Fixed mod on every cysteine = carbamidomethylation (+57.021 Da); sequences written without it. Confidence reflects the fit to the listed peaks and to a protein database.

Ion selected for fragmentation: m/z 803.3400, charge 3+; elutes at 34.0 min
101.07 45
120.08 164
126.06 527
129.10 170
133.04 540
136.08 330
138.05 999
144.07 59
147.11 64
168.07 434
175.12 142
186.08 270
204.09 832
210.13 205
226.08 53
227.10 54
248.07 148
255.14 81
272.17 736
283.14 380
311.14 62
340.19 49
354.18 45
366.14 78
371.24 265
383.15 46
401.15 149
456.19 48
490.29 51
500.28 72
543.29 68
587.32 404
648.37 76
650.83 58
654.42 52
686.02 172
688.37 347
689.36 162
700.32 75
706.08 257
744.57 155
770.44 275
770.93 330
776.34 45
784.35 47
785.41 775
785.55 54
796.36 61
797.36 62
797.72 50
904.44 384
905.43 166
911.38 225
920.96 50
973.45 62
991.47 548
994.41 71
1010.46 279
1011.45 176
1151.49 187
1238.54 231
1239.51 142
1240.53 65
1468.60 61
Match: YFNKNEDVCSCSTDTSEVPR
Confidence in the match: fairly high
Other contenders: n/a
Modifications: only the fixed ones | Precursor error: -3.1 ppm | Share of listed intensity explained: 43% | Protein's organism: Homo sapiens
Matched peaks:
101.07 45 unassigned
120.08 164 imm(F)
126.06 527 unassigned
129.10 170 unassigned
133.04 540 imm(C(cam))
136.08 330 imm(Y)
138.05 999 unassigned
144.07 59 unassigned
147.11 64 unassigned
168.07 434 unassigned
175.12 142 y1
186.08 270 unassigned
204.09 832 unassigned
210.13 205 unassigned
226.08 53 unassigned
227.10 54 unassigned
248.07 148 unassigned
255.14 81 y2-NH3
272.17 736 y2
283.14 380 a2
311.14 62 b2
340.19 49 unassigned
354.18 45 unassigned
366.14 78 unassigned
371.24 265 y3
383.15 46 unassigned
401.15 149 unassigned
456.19 48 b7^2+
490.29 51 unassigned
500.28 72 y4
543.29 68 unassigned
587.32 404 y5
648.37 76 unassigned
650.83 58 unassigned
654.42 52 unassigned
686.02 172 unassigned
688.37 347 y6
689.36 162 unassigned
700.32 75 unassigned
706.08 257 unassigned
744.57 155 unassigned
770.44 275 unassigned
770.93 330 unassigned
776.34 45 unassigned
784.35 47 unassigned
785.41 775 unassigned
785.55 54 unassigned
796.36 61 b6
797.36 62 b6 M+1
797.72 50 unassigned
904.44 384 y8
905.43 166 unassigned
911.38 225 b7
920.96 50 unassigned
973.45 62 y9-H2O
991.47 548 y9
994.41 71 unassigned
1010.46 279 b8
1011.45 176 unassigned
1151.49 187 y10
1238.54 231 y11
1239.51 142 b10-H2O
1240.53 65 unassigned
1468.60 61 unassigned

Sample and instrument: Species sampled: Homo sapiens. Recorded for this sample: tag: FLAG. The enzyme used for digestion was trypsin. For these spectra the fragmentation method was HCD.